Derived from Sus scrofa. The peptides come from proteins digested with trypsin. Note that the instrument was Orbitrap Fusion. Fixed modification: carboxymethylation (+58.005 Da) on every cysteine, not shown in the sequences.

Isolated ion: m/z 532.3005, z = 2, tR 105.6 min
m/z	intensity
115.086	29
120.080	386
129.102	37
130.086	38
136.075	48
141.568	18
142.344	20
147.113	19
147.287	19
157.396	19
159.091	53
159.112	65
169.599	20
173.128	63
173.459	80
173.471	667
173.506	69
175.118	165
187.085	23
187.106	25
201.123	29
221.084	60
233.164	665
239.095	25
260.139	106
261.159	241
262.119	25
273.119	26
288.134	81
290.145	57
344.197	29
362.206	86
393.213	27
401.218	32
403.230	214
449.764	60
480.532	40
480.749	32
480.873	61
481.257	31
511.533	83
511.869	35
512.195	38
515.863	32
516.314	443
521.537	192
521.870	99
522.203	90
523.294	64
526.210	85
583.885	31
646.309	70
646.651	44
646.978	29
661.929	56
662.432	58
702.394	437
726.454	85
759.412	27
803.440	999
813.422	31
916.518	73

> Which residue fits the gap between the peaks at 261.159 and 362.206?
A difference of 101.047 is observed; it matches threonine (T), residue mass 101.048.

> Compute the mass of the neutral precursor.
1062.586 Da, the result of (m/z minus 1.00728) times 2.

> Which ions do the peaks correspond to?
mz,ion
175.118,y_1
290.145,y_2
403.230,y_3
516.314,y_4
702.394,y_5
803.440,y_6
916.518,y_7
261.159,b_2
362.206,b_3
273.119,y_2-NH3
393.213,y_6-H2O++
449.764,y_7-H2O++
344.197,b_3-H2O
233.164,a_2
523.294,precursor-H2O++
260.139,int(TW-CO)
288.134,int(TW)
401.218,int(LTW)
120.080,Imm-F
159.091,Imm-W

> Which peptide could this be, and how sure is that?
1. FLTWILDR: confident

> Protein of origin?
Asparagine--tRNA ligase, cytoplasmic (NARS1, A0A4X1U3D2), residues 534 to 541 (not unique: other genes encoding it, 10).

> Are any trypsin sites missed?
No, none.

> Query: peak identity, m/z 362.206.
m/z 362.206 is labelled b_3, which refers to the first 3 residues (FLT), charge 1+.